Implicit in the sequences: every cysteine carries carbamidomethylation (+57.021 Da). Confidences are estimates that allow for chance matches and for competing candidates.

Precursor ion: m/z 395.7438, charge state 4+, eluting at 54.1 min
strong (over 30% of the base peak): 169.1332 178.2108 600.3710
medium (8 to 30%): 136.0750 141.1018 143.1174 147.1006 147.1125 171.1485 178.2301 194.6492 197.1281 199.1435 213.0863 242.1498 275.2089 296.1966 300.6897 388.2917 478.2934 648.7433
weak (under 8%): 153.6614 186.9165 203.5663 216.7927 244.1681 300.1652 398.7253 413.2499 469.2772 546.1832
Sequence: LQQVVK[+114.0429]GLPDLKK
Probability: 99%
Alternative assignments: none
Modifications: a diglycine remnant of ubiquitin on K6 | Elemental formula: C71H126N20O20 | Theoretical neutral mass: 1578.9457 Da | Mass error: +0.2 ppm | Cleavages seen: 6 of 12 | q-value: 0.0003 | Species: Homo sapiens | Residues whose order the peaks leave open: L1-Q2, Q3-V4, V5-L8, P9-D10
Interpreted peaks: 600.3710 (y5) | 300.6897 (y5^2) | 194.6492 (y3^2) | 242.1498 (b2) | 147.1125 (y1) | 275.2089 (y2) | 388.2917 (y3) | 469.2772 (b4) | 413.2499 (int K[+114.0429]GL)

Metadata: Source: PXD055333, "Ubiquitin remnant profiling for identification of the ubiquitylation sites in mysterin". The sample analysed here came from Homo sapiens. The peptides come from proteins digested with trypsin. Acquired on Orbitrap Fusion Lumos with HCD.